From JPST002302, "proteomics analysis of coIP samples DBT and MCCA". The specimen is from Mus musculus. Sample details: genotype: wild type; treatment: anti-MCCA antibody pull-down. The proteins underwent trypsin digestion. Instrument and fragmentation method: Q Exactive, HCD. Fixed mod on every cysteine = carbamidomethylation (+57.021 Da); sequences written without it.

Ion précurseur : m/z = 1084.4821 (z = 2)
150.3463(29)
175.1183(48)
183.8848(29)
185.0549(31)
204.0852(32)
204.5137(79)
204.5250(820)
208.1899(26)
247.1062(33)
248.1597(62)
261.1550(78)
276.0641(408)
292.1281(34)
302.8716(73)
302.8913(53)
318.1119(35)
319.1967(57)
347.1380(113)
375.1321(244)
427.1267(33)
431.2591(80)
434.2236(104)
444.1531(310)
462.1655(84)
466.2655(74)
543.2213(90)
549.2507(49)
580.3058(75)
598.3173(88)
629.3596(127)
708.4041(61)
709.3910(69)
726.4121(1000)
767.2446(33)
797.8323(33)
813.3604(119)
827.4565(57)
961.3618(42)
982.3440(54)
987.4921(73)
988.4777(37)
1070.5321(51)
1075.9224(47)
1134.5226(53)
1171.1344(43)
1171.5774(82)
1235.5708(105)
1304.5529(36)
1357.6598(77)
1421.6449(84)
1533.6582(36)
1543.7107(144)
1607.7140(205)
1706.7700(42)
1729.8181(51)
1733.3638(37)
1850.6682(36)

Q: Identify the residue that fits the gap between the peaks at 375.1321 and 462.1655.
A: The separation is 87.0334, consistent with serine (S) at residue mass 87.0320.

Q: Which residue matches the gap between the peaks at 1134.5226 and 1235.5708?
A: The residue matching the gap of 101.0482 is threonine (T), residue mass 101.0477.

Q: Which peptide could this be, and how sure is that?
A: {"CDVSVGEWTM[Oxidation]CTPPTGINK": "90%"}

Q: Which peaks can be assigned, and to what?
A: 261.1550 y_2; 276.0641 b_2; 347.1380 a_3; 375.1321 b_3; 431.2591 y_4; 444.1531 b_4-H2O; 462.1655 b_4; 466.2655 PPTGI internal; 543.2213 b_5-H2O; 580.3058 PPTGIN internal; 629.3596 y_6; 708.4041 y_7-H2O; 709.3910 y_7-NH3; 726.4121 y_7; 827.4565 y_8; 987.4921 y_9; 1070.5321 y_10-CH4SO; 1134.5226 y_10; 1171.5774 y_11-CH4SO; 1235.5708 y_11; 1357.6598 y_12-CH4SO; 1421.6449 y_12; 1533.6582 y_13-NH3; 1543.7107 y_14-CH4SO; 1607.7140 y_14; 1706.7700 y_15; 1729.8181 y_16-CH4SO